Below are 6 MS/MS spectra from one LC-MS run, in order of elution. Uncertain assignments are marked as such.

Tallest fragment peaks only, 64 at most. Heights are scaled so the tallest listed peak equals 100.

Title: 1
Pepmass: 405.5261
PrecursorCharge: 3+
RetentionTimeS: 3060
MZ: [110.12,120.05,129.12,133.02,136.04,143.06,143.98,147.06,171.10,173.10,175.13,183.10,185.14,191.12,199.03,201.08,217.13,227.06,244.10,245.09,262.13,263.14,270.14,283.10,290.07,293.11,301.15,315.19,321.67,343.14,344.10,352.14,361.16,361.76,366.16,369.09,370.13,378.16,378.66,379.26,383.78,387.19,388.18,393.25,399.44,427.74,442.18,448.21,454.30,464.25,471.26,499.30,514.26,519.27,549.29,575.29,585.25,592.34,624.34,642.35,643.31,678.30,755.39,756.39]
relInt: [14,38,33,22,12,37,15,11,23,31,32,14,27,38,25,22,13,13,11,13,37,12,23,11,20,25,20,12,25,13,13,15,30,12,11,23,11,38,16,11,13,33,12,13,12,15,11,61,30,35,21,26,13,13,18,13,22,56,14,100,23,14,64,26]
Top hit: DTKM[Oxidation]SFQWR
ID confidence: 70%
Other contenders: TGFSSSQAWSR with an M+1 precursor, probability 10%
More than one sequence is compatible with the scan.
Marked peaks, taking the likeliest candidate: 120.05 -> imm F; 173.10 -> b3^2; 175.13 -> y1; 199.03 -> b2-H2O; 217.13 -> b2; 290.07 -> b5^2; 343.14 -> y2-H2O; 361.16 -> y2; 427.74 -> b7^2; 471.26 -> y3-H2O

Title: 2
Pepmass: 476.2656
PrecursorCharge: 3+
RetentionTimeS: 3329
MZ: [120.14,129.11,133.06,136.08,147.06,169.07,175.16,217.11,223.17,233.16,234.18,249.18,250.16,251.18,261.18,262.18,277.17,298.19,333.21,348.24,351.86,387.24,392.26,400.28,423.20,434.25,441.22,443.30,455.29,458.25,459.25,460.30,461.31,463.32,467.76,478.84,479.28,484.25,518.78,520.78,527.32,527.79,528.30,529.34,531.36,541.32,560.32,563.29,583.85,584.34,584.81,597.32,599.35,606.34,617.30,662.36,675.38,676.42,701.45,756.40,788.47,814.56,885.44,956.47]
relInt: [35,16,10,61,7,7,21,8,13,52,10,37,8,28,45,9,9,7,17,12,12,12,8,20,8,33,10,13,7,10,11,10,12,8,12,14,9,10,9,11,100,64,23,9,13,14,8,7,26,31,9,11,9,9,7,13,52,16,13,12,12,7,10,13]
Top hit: FLLPAENNKPQR
ID confidence: 99%
Other contenders: n/a
Formula: C64H103N19O18
Marked peaks: 120.14 -> imm F; 175.16 -> y1; 233.16 -> a2; 261.18 -> b2; 400.28 -> y3; 434.25 -> y7-H2O^2; 441.22 -> b8-H2O^2; 443.30 -> y7^2 or a4; 478.84 -> y8^2; 527.32 -> y9^2; 528.30 -> y4; 529.34 -> y4 13C; 563.29 -> b10^2; 583.85 -> y10^2; 756.40 -> y6; 885.44 -> y7; 956.47 -> y8

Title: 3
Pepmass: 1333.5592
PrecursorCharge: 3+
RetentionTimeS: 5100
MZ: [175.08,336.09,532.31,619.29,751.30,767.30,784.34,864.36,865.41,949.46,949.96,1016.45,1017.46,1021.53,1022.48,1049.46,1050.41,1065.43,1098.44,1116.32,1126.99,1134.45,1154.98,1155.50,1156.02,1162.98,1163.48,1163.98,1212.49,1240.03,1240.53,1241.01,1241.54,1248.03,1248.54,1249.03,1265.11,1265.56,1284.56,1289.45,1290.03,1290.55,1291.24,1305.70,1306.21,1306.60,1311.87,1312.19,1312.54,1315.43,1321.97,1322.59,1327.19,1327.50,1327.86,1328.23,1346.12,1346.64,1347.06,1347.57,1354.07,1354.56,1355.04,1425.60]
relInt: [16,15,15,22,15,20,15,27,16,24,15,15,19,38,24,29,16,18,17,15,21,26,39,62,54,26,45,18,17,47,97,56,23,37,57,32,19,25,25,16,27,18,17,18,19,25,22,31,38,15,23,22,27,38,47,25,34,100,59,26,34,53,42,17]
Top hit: no confident match

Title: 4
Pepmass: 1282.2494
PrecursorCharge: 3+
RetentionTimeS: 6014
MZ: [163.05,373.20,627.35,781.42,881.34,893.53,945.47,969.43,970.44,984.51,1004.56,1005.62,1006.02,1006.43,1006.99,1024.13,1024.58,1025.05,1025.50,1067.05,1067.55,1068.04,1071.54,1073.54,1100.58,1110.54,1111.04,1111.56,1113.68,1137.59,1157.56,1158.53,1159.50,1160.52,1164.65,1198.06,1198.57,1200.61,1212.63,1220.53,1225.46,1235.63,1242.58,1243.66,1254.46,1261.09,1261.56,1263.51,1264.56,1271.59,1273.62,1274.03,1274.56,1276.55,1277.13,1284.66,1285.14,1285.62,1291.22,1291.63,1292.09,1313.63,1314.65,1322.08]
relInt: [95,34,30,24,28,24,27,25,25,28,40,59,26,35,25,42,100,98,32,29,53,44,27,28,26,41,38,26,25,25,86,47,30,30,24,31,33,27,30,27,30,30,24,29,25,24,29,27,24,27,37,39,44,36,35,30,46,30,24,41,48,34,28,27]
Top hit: no reliable match

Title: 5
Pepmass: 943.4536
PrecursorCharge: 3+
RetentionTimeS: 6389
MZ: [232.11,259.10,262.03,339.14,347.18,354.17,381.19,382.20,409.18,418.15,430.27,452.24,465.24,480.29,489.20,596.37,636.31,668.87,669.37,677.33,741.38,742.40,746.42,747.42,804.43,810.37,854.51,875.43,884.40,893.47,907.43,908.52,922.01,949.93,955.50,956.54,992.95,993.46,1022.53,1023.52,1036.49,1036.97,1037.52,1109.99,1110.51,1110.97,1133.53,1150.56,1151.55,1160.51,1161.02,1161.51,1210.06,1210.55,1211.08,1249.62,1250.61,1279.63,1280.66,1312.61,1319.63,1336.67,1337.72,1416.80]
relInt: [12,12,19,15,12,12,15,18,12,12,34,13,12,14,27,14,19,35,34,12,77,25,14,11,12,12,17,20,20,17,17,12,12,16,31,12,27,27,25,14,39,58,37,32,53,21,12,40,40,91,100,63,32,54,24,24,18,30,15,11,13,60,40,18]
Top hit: unidentified

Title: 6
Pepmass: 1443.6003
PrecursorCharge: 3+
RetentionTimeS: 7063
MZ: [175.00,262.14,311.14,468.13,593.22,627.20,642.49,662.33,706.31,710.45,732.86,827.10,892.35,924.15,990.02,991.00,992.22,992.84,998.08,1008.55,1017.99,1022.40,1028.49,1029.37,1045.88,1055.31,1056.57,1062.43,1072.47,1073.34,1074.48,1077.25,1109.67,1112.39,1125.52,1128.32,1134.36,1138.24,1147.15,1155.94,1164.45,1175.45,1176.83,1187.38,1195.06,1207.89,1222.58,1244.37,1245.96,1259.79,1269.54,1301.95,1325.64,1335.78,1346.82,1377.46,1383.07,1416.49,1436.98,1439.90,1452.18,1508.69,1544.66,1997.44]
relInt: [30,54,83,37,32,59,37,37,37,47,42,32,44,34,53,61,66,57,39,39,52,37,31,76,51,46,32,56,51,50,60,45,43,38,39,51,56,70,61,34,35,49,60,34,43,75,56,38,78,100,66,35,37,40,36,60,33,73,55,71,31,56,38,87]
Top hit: none found

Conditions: organism=Homo sapiens. Cleaved with trypsin. Precursors were fragmented using HCD; instrument: Orbitrap Fusion Lumos. Expect fragment mass errors of up to 0.5 m/z.